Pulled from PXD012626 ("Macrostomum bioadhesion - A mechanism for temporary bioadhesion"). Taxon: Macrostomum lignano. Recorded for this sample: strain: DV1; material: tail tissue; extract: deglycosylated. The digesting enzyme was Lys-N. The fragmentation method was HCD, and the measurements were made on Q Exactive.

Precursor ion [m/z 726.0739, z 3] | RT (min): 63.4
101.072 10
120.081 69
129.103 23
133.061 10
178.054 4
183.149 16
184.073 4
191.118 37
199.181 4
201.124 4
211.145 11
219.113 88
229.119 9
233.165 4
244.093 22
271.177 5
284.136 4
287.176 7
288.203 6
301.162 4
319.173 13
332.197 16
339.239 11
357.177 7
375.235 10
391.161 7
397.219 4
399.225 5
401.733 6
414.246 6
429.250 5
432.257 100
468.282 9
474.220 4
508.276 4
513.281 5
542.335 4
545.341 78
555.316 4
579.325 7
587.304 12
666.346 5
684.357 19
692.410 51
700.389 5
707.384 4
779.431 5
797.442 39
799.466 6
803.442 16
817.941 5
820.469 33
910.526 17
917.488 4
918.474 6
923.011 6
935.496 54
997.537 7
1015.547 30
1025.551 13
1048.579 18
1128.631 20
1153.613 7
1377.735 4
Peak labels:
- 101.072: imm(Q)
- 120.081: imm(F)
- 183.149: int LP-CO
- 191.118: a2
- 201.124: int ID-CO
- 211.145: int LP
- 219.113: b2
- 229.119: int ID
- 244.093: int DQ
- 271.177: y2-NH3
- 288.203: y2
- 301.162: int GSR
- 332.197: b3
- 339.239: int PIK
- 357.177: int IDQ
- 375.235: y3
- 391.161: int DQF
- 401.733: y7-H2O++
- 414.246: y4-H2O
- 429.250: b4
- 432.257: y4
- 468.282: int PIKE
- 474.220: int KESE
- 508.276: b9++
- 542.335: b5
- 545.341: y5
- 555.316: int PIKES
- 684.357: int PIKESE
- 692.410: y6
- 799.466: b7
- 803.442: y7-NH3
- 817.941: y14++
- 820.469: y7
- 917.488: y8-H2O
- 918.474: y8-NH3
- 923.011: y16++
- 935.496: y8
- 997.537: b9-H2O
- 1015.547: b9
- 1048.579: y9
- 1128.631: b10
- 1377.735: y12
Matches:
1) FALPIKESEIIDQFLGSRL (confidence 0.99)
Theoretical neutral mass: 2175.1940 Da
Precursor error: +2.7 ppm
Share of listed intensity explained: 81%
Bonds covered: 14 of 18
Neutral mass: 2175.200 Da